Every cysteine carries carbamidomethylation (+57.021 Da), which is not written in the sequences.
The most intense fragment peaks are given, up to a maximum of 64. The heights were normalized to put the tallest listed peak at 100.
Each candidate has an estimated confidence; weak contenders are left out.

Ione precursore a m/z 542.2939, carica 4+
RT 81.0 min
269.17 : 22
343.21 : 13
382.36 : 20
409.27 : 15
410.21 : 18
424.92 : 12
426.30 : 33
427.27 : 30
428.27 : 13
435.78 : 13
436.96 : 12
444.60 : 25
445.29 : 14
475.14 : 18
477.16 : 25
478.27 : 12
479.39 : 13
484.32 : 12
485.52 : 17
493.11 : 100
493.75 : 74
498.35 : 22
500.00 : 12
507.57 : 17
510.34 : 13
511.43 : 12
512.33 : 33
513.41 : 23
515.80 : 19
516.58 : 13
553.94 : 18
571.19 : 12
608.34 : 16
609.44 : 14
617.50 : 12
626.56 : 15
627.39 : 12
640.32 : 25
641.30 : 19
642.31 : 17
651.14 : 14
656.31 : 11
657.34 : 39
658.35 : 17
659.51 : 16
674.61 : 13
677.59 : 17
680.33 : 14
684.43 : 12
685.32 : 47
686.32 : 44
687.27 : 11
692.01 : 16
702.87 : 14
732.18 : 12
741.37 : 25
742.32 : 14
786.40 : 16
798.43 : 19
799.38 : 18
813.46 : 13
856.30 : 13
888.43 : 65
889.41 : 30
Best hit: K[Label:13C(6)15N(2)]IM[Oxidation]FHATVATQTQFFHVK[Label:13C(6)15N(2)] - tentative
Neutral mass: 2165.146 Da
Assignments: b9²⁺ 512.33 | y11²⁺ 657.34 | b12²⁺ or y17³⁺ 677.59 | y5 685.32 | b13²⁺ 741.37 | y6 813.46 | b15²⁺ 888.43

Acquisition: Sample organism: Homo sapiens. The sample: strain: RPE-1; material: cell lysate; extract: GFP nanotrap immunoprecipitation; silac channels: GFP (light), GFP-SNX3 (medium), GFP-SNX12 (heavy). Enzymatic digestion was performed using trypsin. Spectra from LTQ Orbitrap Velos, fragmentation method CID. Fragment tolerance: 0.5 m/z.